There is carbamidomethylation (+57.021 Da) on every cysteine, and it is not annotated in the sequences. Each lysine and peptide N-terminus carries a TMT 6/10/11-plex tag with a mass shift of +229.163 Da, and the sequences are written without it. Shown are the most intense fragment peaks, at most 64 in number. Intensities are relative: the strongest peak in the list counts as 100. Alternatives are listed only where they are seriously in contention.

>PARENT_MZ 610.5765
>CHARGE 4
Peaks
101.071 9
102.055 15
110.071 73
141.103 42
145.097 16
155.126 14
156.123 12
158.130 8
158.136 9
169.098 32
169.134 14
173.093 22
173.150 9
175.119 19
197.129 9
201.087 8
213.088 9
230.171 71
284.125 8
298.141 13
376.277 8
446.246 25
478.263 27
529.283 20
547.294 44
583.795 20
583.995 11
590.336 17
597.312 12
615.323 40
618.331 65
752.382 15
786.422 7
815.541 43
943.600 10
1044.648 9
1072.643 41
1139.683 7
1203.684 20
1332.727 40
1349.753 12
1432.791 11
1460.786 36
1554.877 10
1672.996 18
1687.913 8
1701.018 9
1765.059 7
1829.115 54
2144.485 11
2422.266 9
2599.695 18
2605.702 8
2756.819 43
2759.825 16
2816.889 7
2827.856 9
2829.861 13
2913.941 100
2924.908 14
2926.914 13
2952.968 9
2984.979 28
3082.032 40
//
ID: KLDQEMEQLNHHTTTR 99%
Modifications: only the fixed ones; Elemental formula: C97[13C]8H173N29[15N]2O33S; Calculated mass: 2438.2742 Da; Precursor mass error: +1.1 ppm; Matched intensity: 36%; Bonds covered: 10 of 15; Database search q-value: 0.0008
Peak labels: 110.071: immonium H, 230.171: cleaved tag, 815.541: b3+, 1072.643: b5+, 615.323: y5+, 1332.727: b7+, 1460.786: b8+, 478.263: y4+, 1203.684: b6+, 175.119: y1+, 102.055: immonium E, 752.382: y6+, 597.312: y5-H2O+, 1432.791: a8+, 943.600: b4+, 1044.648: a5+, 101.071: immonium Q, 1687.913: b10+

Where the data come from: The sample under study is from Homo sapiens. Recorded for this sample: strain: iPSC line with NKX2-1 GFP and SFTPC tdTomato reporters; material: iPSC-derived alveolar epithelial type 2 cells; genotype: doxycycline-inducible KRAS G12D in AAVS1; extract: whole proteome; tmt mix: doxycycline vs vehicle. Enzyme: trypsin. Which instrument? Q Exactive HF-X. Note that fragments of known charge are reported as if singly charged.